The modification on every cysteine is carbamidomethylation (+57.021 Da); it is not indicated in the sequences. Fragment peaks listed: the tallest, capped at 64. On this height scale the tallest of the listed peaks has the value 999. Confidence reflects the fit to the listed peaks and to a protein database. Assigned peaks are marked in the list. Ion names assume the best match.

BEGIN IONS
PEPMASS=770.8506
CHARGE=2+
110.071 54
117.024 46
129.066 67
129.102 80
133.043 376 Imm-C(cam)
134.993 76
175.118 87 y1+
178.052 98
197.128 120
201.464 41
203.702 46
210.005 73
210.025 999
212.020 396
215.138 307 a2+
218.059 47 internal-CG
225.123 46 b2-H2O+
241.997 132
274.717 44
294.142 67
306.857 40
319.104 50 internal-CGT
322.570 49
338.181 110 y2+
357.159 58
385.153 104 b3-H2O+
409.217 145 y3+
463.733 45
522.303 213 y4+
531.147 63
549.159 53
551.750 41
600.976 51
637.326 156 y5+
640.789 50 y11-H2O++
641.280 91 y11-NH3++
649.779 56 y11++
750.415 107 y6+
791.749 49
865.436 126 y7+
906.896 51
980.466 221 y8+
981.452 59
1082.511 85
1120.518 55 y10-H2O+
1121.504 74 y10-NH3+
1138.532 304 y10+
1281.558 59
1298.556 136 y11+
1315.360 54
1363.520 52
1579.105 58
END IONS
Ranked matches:
1) EICGTDDIDIAYR | firm
Precursor mass error: -0.6 ppm
Intensity explained: 47%
Bonds covered: 10 of 12
Neutral mass: 1539.687 Da
Order not fixed by the main ion series: E1-I2, G4-T5

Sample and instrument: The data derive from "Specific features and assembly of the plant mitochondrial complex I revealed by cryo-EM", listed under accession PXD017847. Sample organism: Brassica oleracea var. botrytis. Measurements were performed with Q Exactive as the instrument.